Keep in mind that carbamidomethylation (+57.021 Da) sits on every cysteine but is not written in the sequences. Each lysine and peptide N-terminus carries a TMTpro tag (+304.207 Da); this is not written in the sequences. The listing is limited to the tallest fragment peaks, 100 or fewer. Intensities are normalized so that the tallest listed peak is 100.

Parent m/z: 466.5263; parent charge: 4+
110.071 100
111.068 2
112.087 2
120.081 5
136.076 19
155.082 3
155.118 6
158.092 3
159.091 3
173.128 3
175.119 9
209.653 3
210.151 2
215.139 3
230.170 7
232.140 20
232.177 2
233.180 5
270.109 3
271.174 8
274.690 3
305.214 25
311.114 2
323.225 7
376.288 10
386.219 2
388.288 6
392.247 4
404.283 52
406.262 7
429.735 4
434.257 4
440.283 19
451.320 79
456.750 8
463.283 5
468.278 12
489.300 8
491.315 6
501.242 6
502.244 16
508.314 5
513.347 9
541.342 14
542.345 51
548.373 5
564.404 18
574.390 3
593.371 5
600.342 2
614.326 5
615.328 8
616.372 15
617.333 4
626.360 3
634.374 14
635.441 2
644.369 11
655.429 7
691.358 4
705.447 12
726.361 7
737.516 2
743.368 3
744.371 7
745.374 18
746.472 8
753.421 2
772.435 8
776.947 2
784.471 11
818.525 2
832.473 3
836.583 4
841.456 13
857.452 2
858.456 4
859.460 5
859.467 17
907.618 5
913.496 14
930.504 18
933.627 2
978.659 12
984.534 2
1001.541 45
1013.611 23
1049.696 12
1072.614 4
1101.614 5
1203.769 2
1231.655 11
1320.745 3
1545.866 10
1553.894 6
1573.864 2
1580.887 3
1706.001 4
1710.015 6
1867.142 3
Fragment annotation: {"immonium H": 110.07, "y1": 451.32, "tag ion": 305.21, "y2": 564.40, "b3": 634.37, "y4-18": 746.47, "a1": 406.26, "b1": 434.26, "b5^2": 429.74, "b5": 858.46, "y3": 635.44, "b4^2": 386.22, "b4-18": 753.42}
First choice: EVTHSAAVEALK [0.99]
Chemical formula: C70[13C]14H141N17[15N]4O25
Cleavages seen: 7 of 11
Source protein: Disks large homolog 4 (Dlg4, P31016)
Organism: Rattus norvegicus

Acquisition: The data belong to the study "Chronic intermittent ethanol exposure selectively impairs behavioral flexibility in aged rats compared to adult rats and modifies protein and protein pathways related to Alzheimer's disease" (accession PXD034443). The sample analysed here came from Rattus norvegicus. The sample: material: hippocampus; time: aged (70 weeks old at start); tmt mix: ethanol gavage and water gavage rats; fraction: 22. Peptides were produced with trypsin as the protease. Instrument: Q Exactive HF.